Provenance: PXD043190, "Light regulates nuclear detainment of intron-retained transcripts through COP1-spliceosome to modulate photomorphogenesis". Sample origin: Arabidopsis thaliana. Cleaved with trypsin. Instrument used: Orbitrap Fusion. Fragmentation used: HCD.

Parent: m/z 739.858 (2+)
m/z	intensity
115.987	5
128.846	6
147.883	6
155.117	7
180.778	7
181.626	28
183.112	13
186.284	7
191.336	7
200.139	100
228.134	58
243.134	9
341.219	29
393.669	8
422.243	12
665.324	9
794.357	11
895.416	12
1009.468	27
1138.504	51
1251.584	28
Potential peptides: {"NLIENTEENFQK": "99%"}
Mods: none | Calculated mass: 1477.7049 Da | Cleavages seen: 7 of 11 | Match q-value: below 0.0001 | Observed mass: 1477.701 Da
Marked peaks: 200.14 = a2, 228.13 = b2, 243.13 = int IE, 341.22 = b3, 422.24 = y3, 665.32 = y5, 794.36 = y6, 895.42 = y7, 1009.47 = y8, 1138.50 = y9, 1251.58 = y10